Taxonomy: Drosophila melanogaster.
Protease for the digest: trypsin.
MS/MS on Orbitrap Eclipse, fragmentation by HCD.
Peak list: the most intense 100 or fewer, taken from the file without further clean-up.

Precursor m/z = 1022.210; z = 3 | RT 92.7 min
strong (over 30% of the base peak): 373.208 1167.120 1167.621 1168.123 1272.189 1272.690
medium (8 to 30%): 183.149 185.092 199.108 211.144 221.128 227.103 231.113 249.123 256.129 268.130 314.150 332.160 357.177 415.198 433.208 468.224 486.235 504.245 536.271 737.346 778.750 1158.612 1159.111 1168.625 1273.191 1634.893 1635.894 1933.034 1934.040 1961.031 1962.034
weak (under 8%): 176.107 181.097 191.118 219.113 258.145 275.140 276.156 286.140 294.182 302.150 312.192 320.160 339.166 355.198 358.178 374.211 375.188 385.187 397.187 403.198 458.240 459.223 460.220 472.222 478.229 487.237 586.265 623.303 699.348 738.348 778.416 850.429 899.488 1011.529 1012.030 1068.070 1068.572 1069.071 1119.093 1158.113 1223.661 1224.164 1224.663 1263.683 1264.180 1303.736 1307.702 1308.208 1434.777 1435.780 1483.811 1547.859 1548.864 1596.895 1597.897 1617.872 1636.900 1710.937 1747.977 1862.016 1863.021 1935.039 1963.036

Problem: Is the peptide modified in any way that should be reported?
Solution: Yes; carbamidomethylation on C11.

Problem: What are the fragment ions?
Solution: y20++ isotope at 1167.62; y20++ at 1167.12; y3+ at 373.21; y20++ 2nd isotope at 1168.12; y22++ isotope at 1272.69; y22++ at 1272.19; y22++ 2nd isotope at 1273.19; int. PI-CO at 183.15; y14+ at 1634.89; b2+ at 249.12; y14+ isotope at 1635.89; int. PE at 227.10; b4-H2O+ at 433.21; b2-H2O+ at 231.11; b5-H2O+ at 504.25; y6+ at 737.35; y20-NH3++ at 1158.61; y4+ at 536.27; int. PT at 199.11; a2+ at 221.13; b3-H2O+ at 332.16; int. PI at 211.14; y20-NH3++ isotope at 1159.11; y20++ 3rd isotope at 1168.63; int. IPT-H2O at 294.18; y3+ isotope at 374.21; y7+ at 850.43; int. PT-H2O at 181.10; y17++ at 1011.53; y23++ isotope at 1308.21; y12+ at 1434.78; int. PTLC[Carbamidomethyl]NI at 699.35; y18++ isotope at 1068.57; y21++ isotope at 1224.16; y22-NH3++ at 1263.68; y18++ at 1068.07; y5+ at 623.30; y2+ at 276.16; y16+ at 1862.02; y17++ isotope at 1012.03; y3-H2O+ at 355.20; y14+ 2nd isotope at 1636.90; y16+ isotope at 1863.02; int. PTLC[Carbamidomethyl]N at 586.27; y15+ at 1747.98; y13+ at 1547.86; y18++ 2nd isotope at 1069.07; y22-NH3++ isotope at 1264.18; y11+ at 1303.74; y23++ at 1307.70; y20-H2O++ at 1158.11; y12+ isotope at 1435.78; y2-H2O+ at 258.15; int. IPT at 312.19; y21++ at 1223.66; int. INSY at 478.23; y13+ isotope at 1548.86; int. PTLC[Carbamidomethyl] at 472.22; y14-NH3+ at 1617.87; y21++ 2nd isotope at 1224.66; int. SLMA at 403.20; y6+ isotope at 738.35; int. TTTA at 375.19

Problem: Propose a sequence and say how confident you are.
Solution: FTTTAPIPTLC[Carbamidomethyl]NISLMARILINSYPEK
Assignment confidence: very strong

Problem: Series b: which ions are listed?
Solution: b2.

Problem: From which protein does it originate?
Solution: Lethal (3) 80Fj, isoform A (l(3)80Fj, Q7PLL6), residues 523 to 549.

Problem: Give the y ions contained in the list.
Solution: y2, y3, y4, y5, y6, y7, y11, y12, y13, y14, y15, y16, y17, y18, y20, y21, y22 and y23.